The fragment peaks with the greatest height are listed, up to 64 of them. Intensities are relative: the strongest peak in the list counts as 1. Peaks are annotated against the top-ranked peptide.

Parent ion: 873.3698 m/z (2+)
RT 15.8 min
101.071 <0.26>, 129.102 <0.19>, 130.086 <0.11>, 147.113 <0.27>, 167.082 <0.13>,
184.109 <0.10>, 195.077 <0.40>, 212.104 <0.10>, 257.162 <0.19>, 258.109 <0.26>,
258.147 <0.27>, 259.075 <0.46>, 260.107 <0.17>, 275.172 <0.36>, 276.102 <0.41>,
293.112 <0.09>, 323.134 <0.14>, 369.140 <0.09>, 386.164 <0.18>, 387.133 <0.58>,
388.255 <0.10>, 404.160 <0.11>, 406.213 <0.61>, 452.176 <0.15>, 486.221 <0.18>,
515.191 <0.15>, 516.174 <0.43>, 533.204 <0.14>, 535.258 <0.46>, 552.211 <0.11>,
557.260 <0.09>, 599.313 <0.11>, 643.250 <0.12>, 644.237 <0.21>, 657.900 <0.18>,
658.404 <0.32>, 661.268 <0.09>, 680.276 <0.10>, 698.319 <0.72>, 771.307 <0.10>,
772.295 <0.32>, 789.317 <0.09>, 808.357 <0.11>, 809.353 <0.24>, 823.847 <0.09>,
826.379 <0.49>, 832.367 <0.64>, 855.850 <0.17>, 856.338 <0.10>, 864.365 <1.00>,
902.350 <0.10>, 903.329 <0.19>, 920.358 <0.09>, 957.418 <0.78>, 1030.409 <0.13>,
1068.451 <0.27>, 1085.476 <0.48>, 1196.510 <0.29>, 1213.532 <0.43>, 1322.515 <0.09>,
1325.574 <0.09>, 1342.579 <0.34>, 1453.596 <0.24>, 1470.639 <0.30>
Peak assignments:
y1: 147.11
y2: 275.17
y3: 406.21
y4: 535.26
y5: 698.32
y6: 826.38
y7: 957.42
y8: 1085.48
y9: 1213.53
y10: 1342.58
y11: 1470.64
b2: 276.10
b3: 404.16
b4: 533.20
b5: 661.27
b6: 789.32
b7: 920.36
y1-H2O: 129.10
y1-NH3: 130.09
y2-H2O: 257.16
y2-NH3: 258.15
y8-NH3: 1068.45
y9-NH3: 1196.51
b2-CH4SO: 212.10
b2-NH3: 259.08
b3-NH3: 387.13
b4-H2O: 515.19
b4-NH3: 516.17
b5-H2O: 643.25
b5-NH3: 644.24
b6-H2O: 771.31
b6-NH3: 772.30
b7-H2O: 902.35
b7-NH3: 903.33
b8-H2O: 1030.41
b10-H2O: 1322.52
a1: 101.07
prec-H2O^2: 864.37
internal QE: 258.11
internal QM: 260.11
internal YE: 293.11
internal MQYE: 552.21
Match: QM[Oxidation]QEQQMQYEMQK
Probability correct: 99%
Error: +1.8 ppm
Matched intensity: 76%
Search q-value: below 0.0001
Protein match: DNA-binding protein MMP0157 (MMP0157, Q6M0W1)
Location: 32-44
Neutral mass: 1744.725 Da
Residues the ladder does not order: Q1-M2

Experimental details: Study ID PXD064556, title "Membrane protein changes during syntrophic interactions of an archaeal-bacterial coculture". The study's record names Nitratidesulfovibrio vulgaris str. Hildenborough and Methanococcus maripaludis S2. Enzyme used for proteolysis: trypsin. For these measurements the instrument was Orbitrap Exploris 480 and fragmentation was done by HCD.